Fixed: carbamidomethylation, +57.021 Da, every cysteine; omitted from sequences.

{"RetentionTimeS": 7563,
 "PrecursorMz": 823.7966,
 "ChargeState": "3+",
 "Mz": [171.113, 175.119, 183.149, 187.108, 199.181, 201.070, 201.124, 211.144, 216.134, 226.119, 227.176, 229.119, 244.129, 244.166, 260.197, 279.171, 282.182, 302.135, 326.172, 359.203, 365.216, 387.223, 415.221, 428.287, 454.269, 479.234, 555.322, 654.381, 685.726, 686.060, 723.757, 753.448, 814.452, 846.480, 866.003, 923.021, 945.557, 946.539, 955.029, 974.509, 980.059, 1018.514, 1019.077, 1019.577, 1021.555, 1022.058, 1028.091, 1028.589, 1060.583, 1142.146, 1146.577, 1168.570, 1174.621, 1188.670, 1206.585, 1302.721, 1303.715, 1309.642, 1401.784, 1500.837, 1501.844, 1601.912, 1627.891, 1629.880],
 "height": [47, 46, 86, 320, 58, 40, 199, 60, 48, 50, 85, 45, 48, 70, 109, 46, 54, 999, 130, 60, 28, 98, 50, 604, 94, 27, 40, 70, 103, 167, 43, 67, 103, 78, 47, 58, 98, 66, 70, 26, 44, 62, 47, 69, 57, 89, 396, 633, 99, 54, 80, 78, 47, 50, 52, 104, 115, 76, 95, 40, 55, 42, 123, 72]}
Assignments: y2+ at 260.20, y4+ at 428.29, y7+ at 846.48, y8+ at 945.56, y9+ at 1060.58, y10+ at 1188.67, y11+ at 1302.72, y12+ at 1401.78, y13+ at 1500.84, y14+ at 1601.91, y16++ at 923.02, y18++ at 1028.09, y20++ at 1142.15, b2+ at 187.11, b3+ at 302.14, b4+ at 415.22, b18++ at 1021.56, y18-H2O++ at 1019.08, y18-NH3++ at 1019.58, b17-H2O++ at 955.03, a4+ at 387.22, int. IP-CO at 183.15, int. TV at 201.12, int. IP at 211.14, int. DK-CO at 216.13, int. DI at 229.12, int. DK at 244.13, int. PAL at 282.18, int. DIP at 326.17, int. PLDK at 454.27, int. PLDKTV at 654.38, b18++ iso1 at 1022.06, y18++ iso1 at 1028.59, y11+ iso1 at 1303.72, y13+ iso1 at 1501.84
Assignment: SVDIPLDKTVVNKDVFRDPALK 0.99
PTMs: none
Calculated monoisotopic mass: 2468.3639 Da
Precursor error: +1.7 ppm
Bond coverage: 14 of 21
Order not fixed by the main ion series: S1-V2, P5-L6, D7-K8, F16-D18, P19-A20, L21-K22

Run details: In terms of species, the sample is from Homo sapiens. Recorded for this sample: material: colon mucosa biopsy (sigmoid); clinical group: ulcerative colitis (non-inflamed tissue); method: nanoLC C18, Q Exactive Plus, positive DDA, label-free. The fragmentation method was HCD.